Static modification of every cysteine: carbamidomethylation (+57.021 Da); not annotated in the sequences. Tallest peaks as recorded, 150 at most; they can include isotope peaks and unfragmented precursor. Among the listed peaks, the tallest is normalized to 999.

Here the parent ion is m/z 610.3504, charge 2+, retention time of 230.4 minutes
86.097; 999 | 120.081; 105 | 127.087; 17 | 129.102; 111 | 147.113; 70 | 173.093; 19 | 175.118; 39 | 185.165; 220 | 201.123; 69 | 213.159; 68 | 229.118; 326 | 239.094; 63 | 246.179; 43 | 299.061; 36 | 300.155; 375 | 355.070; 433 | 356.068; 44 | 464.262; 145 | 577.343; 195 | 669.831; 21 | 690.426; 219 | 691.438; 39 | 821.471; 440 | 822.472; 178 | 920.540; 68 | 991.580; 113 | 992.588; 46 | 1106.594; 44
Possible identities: {"IDAVMLLAFAR": "90%"}
PTMs: none; Calculated monoisotopic mass: 1218.6795 Da; Precursor error: +5.6 ppm; Share of listed intensity explained: 74%; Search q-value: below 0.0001; Protein match: Bacterial virulence domain-containing protein (PP_1201, Q88NK6); Species: Pseudomonas putida; Precursor neutral mass: 1218.686 Da
Peaks accounted for:
immonium L/I: 86.097
immonium F: 120.081
y1: 175.118
a2: 201.123
b2: 229.118
b3: 300.155
y4: 464.262
y5: 577.343
y6: 690.426
y7: 821.471
y7 iso1: 822.472
y8: 920.540
y9: 991.580
y9 iso1: 992.588
y10: 1106.594

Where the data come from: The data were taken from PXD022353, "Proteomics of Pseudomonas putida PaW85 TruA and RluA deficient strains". The sample derives from Pseudomonas putida KT2440. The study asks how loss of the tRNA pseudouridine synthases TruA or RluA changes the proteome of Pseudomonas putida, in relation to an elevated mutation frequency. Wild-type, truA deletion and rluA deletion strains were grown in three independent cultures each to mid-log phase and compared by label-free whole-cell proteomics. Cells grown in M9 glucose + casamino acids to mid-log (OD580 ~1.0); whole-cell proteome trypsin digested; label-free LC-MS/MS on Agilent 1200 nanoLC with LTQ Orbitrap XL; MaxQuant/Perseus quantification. Experimental condition: strain: PaW85 (KT2440 isogenic); material: whole cells; genotype: wild type; medium: M9 glucose + casamino acids; time: mid-log phase. Protease used: trypsin. Spectrometer: LTQ Orbitrap XL.